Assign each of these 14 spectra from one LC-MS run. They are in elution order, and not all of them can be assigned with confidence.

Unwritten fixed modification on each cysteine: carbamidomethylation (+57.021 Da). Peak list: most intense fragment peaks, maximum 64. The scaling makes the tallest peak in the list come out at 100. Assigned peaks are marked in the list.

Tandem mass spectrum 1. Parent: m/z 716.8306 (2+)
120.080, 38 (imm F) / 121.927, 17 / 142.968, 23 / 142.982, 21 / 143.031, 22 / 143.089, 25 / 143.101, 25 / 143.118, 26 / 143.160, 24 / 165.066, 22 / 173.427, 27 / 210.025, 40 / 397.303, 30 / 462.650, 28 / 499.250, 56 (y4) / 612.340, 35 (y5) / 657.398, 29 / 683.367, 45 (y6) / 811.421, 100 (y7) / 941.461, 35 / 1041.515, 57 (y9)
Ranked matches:
1) FDETEQALANER[Label:13C(6)15N(4)] | highly likely, 90%
Molecular formula: C53[13C]6H91N13[15N]4O24 | Precursor error: -2.7 ppm | Matched intensity: 46% | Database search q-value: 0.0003 | From protein: Probable ATP-dependent RNA helicase DDX46 (DDX46, Q7L014) | Neutral mass: 1431.647 Da

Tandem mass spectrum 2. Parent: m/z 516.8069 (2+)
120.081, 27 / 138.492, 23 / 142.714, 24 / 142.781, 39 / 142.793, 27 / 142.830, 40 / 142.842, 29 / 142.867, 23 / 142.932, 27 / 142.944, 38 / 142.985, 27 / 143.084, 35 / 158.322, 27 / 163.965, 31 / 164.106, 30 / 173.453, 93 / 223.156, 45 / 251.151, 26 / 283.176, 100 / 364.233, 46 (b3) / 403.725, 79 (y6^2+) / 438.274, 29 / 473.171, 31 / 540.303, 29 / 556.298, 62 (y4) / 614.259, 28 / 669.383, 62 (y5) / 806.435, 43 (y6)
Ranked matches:
1) LLHIEELR[Label:13C(6)15N(4)] | more likely than not, 65%
2) none of these | less likely, 35%
Neutral mass: 1031.599 Da

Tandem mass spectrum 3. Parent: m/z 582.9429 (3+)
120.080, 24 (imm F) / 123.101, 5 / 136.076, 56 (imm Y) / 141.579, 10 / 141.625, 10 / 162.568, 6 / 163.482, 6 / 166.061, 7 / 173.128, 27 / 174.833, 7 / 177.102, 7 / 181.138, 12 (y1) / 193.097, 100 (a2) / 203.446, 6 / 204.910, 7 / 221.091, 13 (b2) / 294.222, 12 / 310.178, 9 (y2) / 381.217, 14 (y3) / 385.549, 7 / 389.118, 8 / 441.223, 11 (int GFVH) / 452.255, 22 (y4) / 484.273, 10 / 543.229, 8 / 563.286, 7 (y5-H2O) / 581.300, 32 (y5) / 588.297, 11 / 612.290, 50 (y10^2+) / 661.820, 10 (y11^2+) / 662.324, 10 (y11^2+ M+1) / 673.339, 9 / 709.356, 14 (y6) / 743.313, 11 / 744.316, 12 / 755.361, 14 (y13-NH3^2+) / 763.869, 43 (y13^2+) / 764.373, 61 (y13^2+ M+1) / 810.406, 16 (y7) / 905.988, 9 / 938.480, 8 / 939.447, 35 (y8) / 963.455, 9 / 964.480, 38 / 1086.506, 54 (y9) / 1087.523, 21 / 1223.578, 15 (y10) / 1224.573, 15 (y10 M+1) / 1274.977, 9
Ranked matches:
1) GYGFVHFETQEAAER[Label:13C(6)] | almost certain, 99%
Molecular formula: C72[13C]6H109N21O25 | Precursor error: -2.1 ppm | Matched intensity: 69% | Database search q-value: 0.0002 | From protein: Polyadenylate-binding protein 1 (PABPC1, P11940) | Neutral mass: 1745.807 Da

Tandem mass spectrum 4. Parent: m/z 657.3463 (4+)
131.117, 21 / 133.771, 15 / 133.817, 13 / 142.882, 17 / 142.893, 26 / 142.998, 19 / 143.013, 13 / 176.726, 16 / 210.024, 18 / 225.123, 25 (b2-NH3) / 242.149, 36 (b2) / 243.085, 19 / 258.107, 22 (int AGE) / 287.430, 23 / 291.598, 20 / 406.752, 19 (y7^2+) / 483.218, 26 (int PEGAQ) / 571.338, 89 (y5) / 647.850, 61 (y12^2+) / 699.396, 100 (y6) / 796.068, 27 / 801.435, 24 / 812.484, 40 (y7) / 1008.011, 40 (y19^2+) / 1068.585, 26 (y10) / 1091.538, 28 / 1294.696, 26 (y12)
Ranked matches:
1) IQAGEIGEMK[Label:2H(4)]DGVPEGAQLQGPVHR[Label:13C(6)] | highly likely, 90%
Molecular formula: C105[13C]6H178[2H]4N34O37S | Precursor error: -0.7 ppm | Matched intensity: 63% | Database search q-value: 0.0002 | From protein: Y-box-binding protein 3 (YBX3, P16989) | Neutral mass: 2625.356 Da

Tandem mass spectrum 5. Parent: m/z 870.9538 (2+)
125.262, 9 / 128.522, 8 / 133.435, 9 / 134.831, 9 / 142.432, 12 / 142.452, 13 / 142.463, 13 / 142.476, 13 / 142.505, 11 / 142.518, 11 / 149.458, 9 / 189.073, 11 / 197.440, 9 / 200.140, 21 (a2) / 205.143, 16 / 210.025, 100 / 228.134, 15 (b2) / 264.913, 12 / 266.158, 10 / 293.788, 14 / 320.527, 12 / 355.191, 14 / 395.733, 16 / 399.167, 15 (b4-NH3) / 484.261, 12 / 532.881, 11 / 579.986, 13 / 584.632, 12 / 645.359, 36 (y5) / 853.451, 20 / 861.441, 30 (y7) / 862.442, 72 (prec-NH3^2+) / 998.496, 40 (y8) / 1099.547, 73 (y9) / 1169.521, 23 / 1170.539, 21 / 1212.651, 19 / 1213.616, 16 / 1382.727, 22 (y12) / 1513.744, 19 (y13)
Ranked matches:
1) QVMGLITHTDSPYIR[Label:13C(6)15N(4)] | more likely than not, 65%
2) none of these | less likely, 35%
Neutral mass: 1739.893 Da

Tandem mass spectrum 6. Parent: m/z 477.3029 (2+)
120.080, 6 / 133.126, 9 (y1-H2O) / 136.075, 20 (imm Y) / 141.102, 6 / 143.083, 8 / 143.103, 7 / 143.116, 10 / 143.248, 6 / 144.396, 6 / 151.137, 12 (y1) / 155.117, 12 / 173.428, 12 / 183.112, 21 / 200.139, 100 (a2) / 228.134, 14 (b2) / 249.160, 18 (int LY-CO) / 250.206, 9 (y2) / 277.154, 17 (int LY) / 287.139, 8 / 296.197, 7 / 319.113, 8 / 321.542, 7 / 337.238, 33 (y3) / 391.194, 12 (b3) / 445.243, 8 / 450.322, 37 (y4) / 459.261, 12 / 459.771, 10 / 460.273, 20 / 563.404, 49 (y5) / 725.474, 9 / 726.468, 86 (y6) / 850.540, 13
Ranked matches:
1) NLYIISVK[Label:2H(4)] | almost certain, 99%
Molecular formula: C45H72[2H]4N10O12 | Precursor error: +1.8 ppm | Matched intensity: 68% | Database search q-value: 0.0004 | From protein: Large ribosomal subunit protein uL14 (RPL23, P62829) | Neutral mass: 952.591 Da

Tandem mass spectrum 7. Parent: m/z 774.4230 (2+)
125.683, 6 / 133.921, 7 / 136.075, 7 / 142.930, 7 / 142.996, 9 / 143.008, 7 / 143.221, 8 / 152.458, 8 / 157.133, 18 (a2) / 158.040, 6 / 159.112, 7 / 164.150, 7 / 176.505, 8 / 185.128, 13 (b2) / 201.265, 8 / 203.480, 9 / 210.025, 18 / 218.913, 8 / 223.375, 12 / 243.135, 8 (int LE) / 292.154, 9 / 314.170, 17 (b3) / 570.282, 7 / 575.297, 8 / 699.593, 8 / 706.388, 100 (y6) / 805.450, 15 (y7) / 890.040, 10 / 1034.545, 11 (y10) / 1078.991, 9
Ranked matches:
1) ALELSGTAVPPDLEK[Label:13C(6)15N(2)] | highly likely, 90%
Molecular formula: C62[13C]6H114N14[15N]2O24 | Precursor error: -1.3 ppm | Matched intensity: 49% | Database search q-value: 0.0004 | From protein: Probable ATP-dependent RNA helicase DDX46 (DDX46, Q7L014) | Neutral mass: 1546.831 Da

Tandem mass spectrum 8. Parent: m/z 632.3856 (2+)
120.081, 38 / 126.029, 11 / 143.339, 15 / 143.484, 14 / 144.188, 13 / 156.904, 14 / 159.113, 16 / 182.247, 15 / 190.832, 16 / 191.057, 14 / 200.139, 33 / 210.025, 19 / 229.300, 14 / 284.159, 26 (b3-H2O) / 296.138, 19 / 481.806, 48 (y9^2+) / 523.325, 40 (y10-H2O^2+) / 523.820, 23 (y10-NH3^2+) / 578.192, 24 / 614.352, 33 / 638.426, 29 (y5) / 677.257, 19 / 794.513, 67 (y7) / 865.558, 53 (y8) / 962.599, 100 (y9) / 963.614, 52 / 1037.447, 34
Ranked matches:
1) LSTPAGVQVILR[Label:13C(6)15N(4)] | highly likely, 90%
Molecular formula: C50[13C]6H100N12[15N]4O16 | Precursor error: -1.5 ppm | Matched intensity: 48% | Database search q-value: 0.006 | From protein: Large ribosomal subunit protein bL34m (MRPL34, Q9BQ48) | Neutral mass: 1262.757 Da

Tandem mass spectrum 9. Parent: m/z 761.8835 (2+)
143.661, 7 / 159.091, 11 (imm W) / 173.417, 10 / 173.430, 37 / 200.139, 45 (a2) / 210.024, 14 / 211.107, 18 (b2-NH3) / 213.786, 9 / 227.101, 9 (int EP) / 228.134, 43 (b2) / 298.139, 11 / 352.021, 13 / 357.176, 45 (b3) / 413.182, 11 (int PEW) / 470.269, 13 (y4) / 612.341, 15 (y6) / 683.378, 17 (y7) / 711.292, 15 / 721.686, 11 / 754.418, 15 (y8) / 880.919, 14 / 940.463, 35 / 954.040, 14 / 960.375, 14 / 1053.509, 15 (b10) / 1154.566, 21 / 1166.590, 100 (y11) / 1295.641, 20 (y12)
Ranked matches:
1) NLEPEWAAAASEVK[Label:13C(6)15N(2)] | highly likely, 90%
Molecular formula: C61[13C]6H103N15[15N]2O23 | Precursor error: -2.0 ppm | Matched intensity: 63% | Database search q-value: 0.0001 | From protein: Protein disulfide-isomerase A6 (PDIA6, Q15084) | Neutral mass: 1521.752 Da

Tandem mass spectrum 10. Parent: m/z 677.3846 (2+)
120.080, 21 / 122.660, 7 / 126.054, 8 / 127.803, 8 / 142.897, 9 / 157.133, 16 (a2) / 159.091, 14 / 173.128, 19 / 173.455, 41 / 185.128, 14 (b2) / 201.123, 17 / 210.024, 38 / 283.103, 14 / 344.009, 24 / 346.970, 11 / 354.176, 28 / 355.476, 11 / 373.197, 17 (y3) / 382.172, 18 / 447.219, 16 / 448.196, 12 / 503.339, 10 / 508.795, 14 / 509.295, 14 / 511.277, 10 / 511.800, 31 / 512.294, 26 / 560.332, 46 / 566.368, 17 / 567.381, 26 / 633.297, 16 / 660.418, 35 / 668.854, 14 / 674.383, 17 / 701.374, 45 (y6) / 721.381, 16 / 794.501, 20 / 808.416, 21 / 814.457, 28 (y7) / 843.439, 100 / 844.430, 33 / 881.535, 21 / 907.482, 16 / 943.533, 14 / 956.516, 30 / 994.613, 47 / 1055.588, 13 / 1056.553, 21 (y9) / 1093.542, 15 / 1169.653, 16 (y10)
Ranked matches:
1) LALNQISQISMK[Label:13C(6)15N(2)] | more likely than not, 70%
2) none of these | less likely, 30%
Neutral mass: 1352.755 Da

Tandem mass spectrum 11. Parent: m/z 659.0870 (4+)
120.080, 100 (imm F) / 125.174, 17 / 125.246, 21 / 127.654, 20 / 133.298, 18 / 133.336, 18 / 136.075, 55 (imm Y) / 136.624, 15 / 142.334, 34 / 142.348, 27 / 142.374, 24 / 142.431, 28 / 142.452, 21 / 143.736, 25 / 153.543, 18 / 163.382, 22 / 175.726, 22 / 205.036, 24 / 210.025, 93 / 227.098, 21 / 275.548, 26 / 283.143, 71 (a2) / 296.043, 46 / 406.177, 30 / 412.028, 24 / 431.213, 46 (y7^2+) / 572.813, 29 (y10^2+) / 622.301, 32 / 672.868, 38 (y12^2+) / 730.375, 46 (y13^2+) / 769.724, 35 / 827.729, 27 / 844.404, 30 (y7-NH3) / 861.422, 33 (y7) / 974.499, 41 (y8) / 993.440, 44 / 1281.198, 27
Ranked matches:
1) FYQNNK[Label:2H(4)]DFIDSLGLLHEQNMAK[Label:2H(4)] | about even, 60%
2) none of these | about even, 40%
Neutral mass: 2632.319 Da

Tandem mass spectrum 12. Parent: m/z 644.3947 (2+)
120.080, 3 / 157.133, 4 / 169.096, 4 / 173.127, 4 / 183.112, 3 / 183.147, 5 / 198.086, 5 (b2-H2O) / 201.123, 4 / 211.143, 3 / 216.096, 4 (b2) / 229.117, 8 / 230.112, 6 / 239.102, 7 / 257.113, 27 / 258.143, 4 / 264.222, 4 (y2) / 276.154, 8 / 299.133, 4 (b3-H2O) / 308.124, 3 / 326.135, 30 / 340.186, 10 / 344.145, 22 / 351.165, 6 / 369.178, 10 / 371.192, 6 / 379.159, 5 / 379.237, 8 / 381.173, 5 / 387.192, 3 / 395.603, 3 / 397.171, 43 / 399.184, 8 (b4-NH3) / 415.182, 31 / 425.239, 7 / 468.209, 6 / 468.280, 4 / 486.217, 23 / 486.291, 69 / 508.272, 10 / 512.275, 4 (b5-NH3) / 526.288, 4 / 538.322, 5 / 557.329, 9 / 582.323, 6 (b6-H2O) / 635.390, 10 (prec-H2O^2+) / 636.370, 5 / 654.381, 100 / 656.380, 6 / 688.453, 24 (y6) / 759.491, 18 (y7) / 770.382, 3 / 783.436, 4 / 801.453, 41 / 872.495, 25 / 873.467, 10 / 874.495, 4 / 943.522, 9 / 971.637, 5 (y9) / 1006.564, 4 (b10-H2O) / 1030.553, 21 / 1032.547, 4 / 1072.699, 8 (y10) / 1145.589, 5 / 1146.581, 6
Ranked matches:
1) QSTVLAPVIDLK[Label:2H(4)] | about even, 60%
2) none of these | about even, 40%
Neutral mass: 1286.775 Da

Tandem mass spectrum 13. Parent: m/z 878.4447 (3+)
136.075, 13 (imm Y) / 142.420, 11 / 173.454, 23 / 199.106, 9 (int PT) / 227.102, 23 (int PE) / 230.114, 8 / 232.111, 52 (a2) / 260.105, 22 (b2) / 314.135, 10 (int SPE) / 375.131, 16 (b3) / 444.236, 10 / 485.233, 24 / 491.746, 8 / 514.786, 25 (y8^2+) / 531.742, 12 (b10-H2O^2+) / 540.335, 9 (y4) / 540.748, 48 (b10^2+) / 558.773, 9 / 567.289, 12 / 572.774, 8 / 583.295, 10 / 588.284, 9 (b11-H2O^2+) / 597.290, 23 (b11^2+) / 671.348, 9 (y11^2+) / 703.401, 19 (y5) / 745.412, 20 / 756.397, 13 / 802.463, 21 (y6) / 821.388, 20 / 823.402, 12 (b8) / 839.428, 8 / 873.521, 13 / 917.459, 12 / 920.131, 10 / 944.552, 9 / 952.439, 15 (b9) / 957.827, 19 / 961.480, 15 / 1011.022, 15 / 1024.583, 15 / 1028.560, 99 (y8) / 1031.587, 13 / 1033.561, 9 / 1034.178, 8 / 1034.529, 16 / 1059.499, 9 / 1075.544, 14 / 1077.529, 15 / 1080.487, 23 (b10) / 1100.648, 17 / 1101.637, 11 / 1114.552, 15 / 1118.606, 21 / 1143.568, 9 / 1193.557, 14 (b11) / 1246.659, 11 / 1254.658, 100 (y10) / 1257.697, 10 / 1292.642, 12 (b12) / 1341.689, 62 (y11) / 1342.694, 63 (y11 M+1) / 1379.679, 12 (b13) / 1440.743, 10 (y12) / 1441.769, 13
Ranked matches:
1) CVDGK[Label:13C(6)15N(2)]GPTEQLVSPEPEVYEILR[Label:13C(6)15N(4)] | almost certain, 99%
Molecular formula: C102[13C]12H183N23[15N]6O39S | Precursor error: -1.9 ppm | Matched intensity: 60% | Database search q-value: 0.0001 | From protein: Protein phosphatase 1B (PPM1B, O75688) | Neutral mass: 2632.312 Da

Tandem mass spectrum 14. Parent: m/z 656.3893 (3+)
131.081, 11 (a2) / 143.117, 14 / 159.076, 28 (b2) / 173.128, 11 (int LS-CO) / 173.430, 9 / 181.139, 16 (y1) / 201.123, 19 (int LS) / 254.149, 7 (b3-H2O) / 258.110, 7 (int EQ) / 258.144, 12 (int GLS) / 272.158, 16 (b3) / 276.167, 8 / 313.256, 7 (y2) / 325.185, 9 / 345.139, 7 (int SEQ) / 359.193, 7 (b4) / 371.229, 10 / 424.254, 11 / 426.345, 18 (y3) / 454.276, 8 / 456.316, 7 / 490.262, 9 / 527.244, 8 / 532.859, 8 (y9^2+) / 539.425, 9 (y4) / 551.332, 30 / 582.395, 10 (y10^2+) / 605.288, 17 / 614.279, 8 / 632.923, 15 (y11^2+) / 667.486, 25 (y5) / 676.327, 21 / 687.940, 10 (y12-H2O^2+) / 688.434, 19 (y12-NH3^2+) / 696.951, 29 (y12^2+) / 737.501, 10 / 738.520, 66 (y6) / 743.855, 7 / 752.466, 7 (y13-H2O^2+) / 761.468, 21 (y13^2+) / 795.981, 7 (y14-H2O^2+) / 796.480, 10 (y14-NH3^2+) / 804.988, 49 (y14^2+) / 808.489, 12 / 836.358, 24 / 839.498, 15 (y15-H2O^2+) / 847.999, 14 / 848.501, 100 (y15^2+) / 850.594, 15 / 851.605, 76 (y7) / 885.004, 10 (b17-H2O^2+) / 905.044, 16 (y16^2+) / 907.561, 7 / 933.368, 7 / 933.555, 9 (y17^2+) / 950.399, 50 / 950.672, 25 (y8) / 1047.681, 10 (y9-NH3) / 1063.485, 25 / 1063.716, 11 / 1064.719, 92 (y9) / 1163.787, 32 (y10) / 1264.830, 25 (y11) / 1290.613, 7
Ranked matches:
1) TGLSSEQTVNVLAQILK[Label:2H(4)]R[Label:13C(6)] | almost certain, 99%
Molecular formula: C78[13C]6H145[2H]4N25O28 | Precursor error: +0.2 ppm | Matched intensity: 71% | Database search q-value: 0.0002 | From protein: General transcription factor IIF subunit 1 (GTF2F1, P35269) | Neutral mass: 1966.146 Da

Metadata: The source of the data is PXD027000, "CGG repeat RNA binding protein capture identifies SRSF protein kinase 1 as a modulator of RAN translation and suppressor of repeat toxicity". The biological source of the sample is Homo sapiens. The study captures proteins bound to CGG repeat RNA inside cells to find regulators of repeat-associated non-AUG (RAN) translation in FXTAS. HEK293T cells were SILAC-labelled, with light cells expressing a PP7-tagged AUG-nLuc control RNA, medium cells a CGG100 repeat RNA and heavy cells a GGGGCC70 repeat RNA. Tagged RNAs were pulled down via FLAG-tagged PP7 coat protein under basal conditions or after thapsigargin-induced stress, in two independent experiments. Triplex SILAC HEK293T, PP7-tagged RNA baits captured with PCP-3xFLAG on M2 FLAG beads; on-bead DTT reduction and trypsin digestion; 50 cm PepMap C18 nano-LC, 180 min gradient; Orbitrap Fusion. Experimental condition: strain: HEK293T; material: cells; extract: FLAG pull-down of PP7-tagged RNA. Proteolysis was carried out with trypsin. Recorded with HCD fragmentation (instrument: Orbitrap Fusion).